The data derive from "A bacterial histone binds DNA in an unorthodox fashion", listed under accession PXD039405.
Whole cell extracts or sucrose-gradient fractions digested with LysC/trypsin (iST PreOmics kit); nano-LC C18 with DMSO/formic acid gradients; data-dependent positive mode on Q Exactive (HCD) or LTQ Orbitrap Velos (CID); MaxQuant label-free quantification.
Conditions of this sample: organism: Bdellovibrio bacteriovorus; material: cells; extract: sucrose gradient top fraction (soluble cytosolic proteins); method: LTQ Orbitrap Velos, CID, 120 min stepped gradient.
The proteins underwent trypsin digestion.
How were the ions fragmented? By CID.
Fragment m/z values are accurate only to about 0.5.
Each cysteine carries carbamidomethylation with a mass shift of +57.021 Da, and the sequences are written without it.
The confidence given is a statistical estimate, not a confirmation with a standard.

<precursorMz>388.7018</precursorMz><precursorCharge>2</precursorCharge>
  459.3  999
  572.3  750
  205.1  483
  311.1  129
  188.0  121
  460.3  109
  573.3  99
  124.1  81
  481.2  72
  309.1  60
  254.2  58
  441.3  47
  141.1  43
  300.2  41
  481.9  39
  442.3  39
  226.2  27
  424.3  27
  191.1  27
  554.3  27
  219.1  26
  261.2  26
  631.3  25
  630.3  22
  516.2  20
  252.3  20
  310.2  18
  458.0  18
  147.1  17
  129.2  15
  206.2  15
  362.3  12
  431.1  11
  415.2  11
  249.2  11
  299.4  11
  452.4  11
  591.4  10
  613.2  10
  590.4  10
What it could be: {"GM[+15.9949]LPTNK": 0.99}
Calculated monoisotopic mass: 775.3898 Da
Mass error: -1.0 ppm
Explained intensity: 76%
Backbone bonds with an ion: 5 of 6
Neutral mass: 775.389 Da
Order not fixed by the main ion series: G1-M2
Matched peaks:
  459.3  999 <y4>
  572.3  750 <y5>
  205.1  483 <b2>
  311.1  129 <unknown>
  188.0  121 <b2-NH3>
  460.3  109 <y4 13C>
  573.3  99 <y5 13C>
  124.1  81 <unknown>
  481.2  72 <unknown>
  309.1  60 <unknown>
  254.2  58 <unknown>
  441.3  47 <y4-H2O>
  141.1  43 <unknown>
  300.2  41 <b3-H2O>
  481.9  39 <unknown>
  442.3  39 <unknown>
  226.2  27 <unknown>
  424.3  27 <unknown>
  191.1  27 <unknown>
  554.3  27 <y5-H2O>
  219.1  26 <unknown>
  261.2  26 <y2>
  631.3  25 <unknown>
  630.3  22 <b6>
  516.2  20 <unknown>
  252.3  20 <unknown>
  310.2  18 <unknown>
  458.0  18 <unknown>
  147.1  17 <unknown>
  129.2  15 <unknown>
  206.2  15 <unknown>
  362.3  12 <unknown>
  431.1  11 <unknown>
  415.2  11 <b4>
  249.2  11 <unknown>
  299.4  11 <unknown>
  452.4  11 <unknown>
  591.4  10 <unknown>
  613.2  10 <unknown>
  590.4  10 <unknown>